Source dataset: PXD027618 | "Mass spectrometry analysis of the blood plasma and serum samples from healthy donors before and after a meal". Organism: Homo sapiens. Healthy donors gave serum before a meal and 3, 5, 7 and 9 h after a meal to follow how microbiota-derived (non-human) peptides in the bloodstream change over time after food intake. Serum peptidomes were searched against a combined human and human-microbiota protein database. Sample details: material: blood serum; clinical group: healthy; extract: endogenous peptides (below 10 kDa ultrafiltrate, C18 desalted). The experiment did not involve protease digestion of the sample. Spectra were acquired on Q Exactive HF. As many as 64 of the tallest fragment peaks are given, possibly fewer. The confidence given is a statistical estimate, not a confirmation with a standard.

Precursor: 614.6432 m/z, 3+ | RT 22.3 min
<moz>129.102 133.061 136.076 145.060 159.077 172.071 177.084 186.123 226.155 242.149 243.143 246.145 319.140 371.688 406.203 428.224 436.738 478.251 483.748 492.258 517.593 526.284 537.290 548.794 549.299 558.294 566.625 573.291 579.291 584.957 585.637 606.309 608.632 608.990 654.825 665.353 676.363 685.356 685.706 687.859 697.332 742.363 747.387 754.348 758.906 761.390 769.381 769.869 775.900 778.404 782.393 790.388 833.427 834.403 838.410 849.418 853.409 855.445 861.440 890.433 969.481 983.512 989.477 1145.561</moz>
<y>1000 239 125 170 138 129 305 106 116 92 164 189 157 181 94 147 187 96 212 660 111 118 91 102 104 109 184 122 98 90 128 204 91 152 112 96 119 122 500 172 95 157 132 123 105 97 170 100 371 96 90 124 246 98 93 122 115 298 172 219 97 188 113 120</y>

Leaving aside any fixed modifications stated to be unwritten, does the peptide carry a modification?
The answer is no.

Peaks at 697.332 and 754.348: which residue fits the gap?
With a residue mass of 57.021, glycine (G) matches the gap of 57.016.

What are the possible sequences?
SGFGGKYGVQADRVDKSA
Certainty: 99%
Alternative assignments: none

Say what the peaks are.
775.900 (y15^2) | 177.084 (y2) | 833.427 (b16^2) | 566.625 (y16^3) | 861.440 (y8) | 769.381 (b15^2) | 145.060 (b2) | 243.143 (GGK internal) | 319.140 (GFGG internal) | 159.077 (y2-18) | 747.387 (y14^2) | 136.076 (Y immonium) | 754.348 (b8) | 849.418 (y16^2) | 573.291 (y11^2) | 853.409 (b9) | 654.825 (y12^2) | 697.332 (b7) | 608.632 (p-18^3)